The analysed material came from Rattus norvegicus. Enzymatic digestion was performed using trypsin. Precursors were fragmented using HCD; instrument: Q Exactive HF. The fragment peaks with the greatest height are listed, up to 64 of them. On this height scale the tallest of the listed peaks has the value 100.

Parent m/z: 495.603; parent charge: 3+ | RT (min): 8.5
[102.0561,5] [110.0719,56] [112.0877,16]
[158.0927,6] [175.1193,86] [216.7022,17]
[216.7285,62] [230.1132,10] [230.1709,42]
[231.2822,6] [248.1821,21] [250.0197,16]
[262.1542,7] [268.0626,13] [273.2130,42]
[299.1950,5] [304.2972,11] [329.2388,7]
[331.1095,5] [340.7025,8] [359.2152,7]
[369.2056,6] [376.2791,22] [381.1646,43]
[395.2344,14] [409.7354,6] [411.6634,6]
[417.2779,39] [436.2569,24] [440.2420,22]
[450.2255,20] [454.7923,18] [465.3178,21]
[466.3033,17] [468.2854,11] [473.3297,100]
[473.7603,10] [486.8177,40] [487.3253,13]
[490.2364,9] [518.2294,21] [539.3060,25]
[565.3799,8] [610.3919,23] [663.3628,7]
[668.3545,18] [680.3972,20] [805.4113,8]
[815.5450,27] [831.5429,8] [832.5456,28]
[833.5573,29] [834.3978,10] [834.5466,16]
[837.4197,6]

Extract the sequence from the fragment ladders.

The neutral mass of the precursor (m/z 495.603, 3+) is 1483.787 Da.

y-ion series, C-terminus onward, starting at 19.018 (water plus a proton):
y1 175.1193: +156.1015 = R
y3 369.2056: +194.0863 = a gap (could be G + H, or P + P, in either order)
y4 440.2420: +71.0364 = A
y5 539.3060: +99.0640 = V
y6 668.3545: +129.0485 = E
y7 805.4113: +137.0568 = H
Subtract the last y ion from the whole peptide (MH+): 679.38 = a stretch of undetermined residues

b series read N-terminus first; origin at a proton (1.007):
b1 329.2388: +328.2315 = V with the terminal +229.16
b2 466.3033: +137.0645 = H
b3 565.3799: +99.0766 = V
b4 680.3972: +115.0173 = D

Reading, N- to C-terminus: [+229.1629]-VHVDHEVA<194.0863>R (unresolved stretches are given as masses).

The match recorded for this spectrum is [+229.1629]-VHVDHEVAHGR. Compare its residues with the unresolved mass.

194.0863 = HG (calculated 194.080)
Its calculated mass is 1483.785 Da, and the precursor gives 1483.787.

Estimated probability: 99%
Fragment ions: 102.06 immonium E | 110.07 immonium H | 112.09 immonium R-17 | 158.09 y1-17 | 175.12 y1 | 230.17 whole tag | 329.24 b1 | 340.70 b4^2 | 369.21 y3 | 440.24 y4 | 466.30 b2 | 473.76 b6^2 | 539.31 y5 | 565.38 b3 | 668.35 y6 | 680.40 b4 | 805.41 y7